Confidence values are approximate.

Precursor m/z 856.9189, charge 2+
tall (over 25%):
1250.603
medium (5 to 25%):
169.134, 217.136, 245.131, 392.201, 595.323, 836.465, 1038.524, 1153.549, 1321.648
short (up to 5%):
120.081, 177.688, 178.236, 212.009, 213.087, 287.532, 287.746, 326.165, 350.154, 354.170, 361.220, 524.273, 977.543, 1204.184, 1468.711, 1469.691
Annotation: {"361.220": "y3", "595.323": "y5", "836.465": "y7", "1038.524": "y9", "1153.549": "y10", "1250.603": "y11", "1321.648": "y12", "1468.711": "y13", "245.131": "b2", "392.201": "b3", "217.136": "a2", "213.087": "int. PD", "350.154": "int. MFA", "120.081": "Imm-F"}
Putative peptide: LMFAPDSDQLAYSVR
Confidence: 99%
Error: -0.4 ppm | Explained intensity: 85% | Backbone bonds with an ion: 8 of 14 | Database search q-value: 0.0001 | Protein match: NAD(+) kinase (LOC113504343, A0A7E5WPZ8)

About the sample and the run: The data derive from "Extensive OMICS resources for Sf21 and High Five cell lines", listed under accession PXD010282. Species listed for the study: Spodoptera frugiperda and Trichoplusia ni. Sample details: strain: High Five; material: cells; extract: tryptic peptides, high pH reversed-phase prefractionated; method: MaxQuant Andromeda peak list, HCD FTMS. Digestion: trypsin. The software merged each recognised isotope cluster into one peak at charge 1.